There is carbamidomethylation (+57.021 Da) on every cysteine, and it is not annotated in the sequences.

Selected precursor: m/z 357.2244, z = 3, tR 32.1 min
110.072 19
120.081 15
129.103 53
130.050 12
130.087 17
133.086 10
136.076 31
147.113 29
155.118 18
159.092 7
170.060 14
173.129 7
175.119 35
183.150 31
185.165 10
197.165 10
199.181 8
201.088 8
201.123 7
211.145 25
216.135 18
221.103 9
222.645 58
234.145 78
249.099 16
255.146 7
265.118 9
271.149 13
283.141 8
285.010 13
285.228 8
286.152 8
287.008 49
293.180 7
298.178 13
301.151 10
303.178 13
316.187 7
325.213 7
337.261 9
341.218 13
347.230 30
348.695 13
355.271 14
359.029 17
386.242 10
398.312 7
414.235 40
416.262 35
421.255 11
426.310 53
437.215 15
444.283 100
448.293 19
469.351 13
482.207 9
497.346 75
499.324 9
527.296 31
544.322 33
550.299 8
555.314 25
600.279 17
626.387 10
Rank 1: KLLAAEPLSK - 0.99
Molecular formula: C49H88N12O14 | Error: -2.7 ppm | Bond coverage: 7 of 9 | Organism: Homo sapiens | Stretches of unproven order: K1-L3
Fragment annotation: y1 (147.113) | y2 (234.145) | y3 (347.230) | y4 (444.283) | y4++ (222.645) | b3 (355.271) | b4 (426.310) | b5 (497.346) | b6 (626.387) | y1-H2O (129.103) | y1-NH3 (130.087) | y2-H2O (216.135) | y5-H2O (555.314) | b3-H2O (337.261) | a4 (398.312) | a5 (469.351) | internal-PLS (298.178)

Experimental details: Organism of origin: Homo sapiens. enzyme=trypsin. The experiment used HCD for fragmentation.